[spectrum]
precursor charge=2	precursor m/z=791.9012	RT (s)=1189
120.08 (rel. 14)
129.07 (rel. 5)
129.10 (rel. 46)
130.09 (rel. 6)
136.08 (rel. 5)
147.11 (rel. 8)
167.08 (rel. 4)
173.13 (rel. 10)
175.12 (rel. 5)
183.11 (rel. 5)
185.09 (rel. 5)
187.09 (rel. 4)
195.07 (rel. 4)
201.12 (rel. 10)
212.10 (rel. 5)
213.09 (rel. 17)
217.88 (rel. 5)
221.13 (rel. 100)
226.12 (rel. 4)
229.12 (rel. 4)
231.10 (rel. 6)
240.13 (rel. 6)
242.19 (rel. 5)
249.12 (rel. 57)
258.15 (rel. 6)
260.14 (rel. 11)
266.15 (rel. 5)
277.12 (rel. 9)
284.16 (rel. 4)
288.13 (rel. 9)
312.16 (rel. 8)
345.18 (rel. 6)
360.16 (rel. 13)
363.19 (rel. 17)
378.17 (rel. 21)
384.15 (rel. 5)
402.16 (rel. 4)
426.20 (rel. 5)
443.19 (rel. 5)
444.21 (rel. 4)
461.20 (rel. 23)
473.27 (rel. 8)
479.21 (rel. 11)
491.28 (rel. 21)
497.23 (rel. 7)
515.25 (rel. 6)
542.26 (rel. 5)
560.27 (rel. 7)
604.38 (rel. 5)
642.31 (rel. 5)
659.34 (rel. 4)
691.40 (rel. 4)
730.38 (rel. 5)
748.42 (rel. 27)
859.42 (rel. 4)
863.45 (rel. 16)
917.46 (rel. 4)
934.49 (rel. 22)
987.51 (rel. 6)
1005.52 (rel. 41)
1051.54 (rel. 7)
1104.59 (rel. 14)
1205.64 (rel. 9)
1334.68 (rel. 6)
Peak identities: y1+ +K = 147.11, y3+ +SE = 363.19, y4+ +K = 491.28, y6+ +SI = 691.40, y7+ +G = 748.42, y8+ +D = 863.45, y9+ +A = 934.49, y10+ +A = 1005.52, y11+ +V = 1104.59, y12+ +T = 1205.64, y13+ +E = 1334.68, b2+ +TF = 249.12, b3+ +E = 378.17, b4+ +T = 479.21, y1-H2O+ = 129.10, y1-NH3+ = 130.09, y2-H2O+ = 258.15, y3-H2O+ = 345.18, y4-H2O+ = 473.27, y9-NH3+ = 917.46, y10-H2O+ = 987.51, y13-NH3++ = 659.34, b3-H2O+ = 360.16, b4-H2O+ = 461.20, b5-H2O+ = 560.27, a2+ = 221.13, int TV-CO = 173.13, int TV-H2O = 183.11, int TV = 201.12, int IK = 242.19, int FE = 277.12, imm. F = 120.08
Interpretation: TFETVAADGSIKSEK, probability 99%
PTMs: none; Calculated monoisotopic mass: 1581.7886 Da; Error: -0.5 ppm; Bonds covered: 11 of 14

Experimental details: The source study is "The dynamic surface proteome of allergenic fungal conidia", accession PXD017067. The peptides come from proteins digested with trypsin. Note that the instrument was Q Exactive.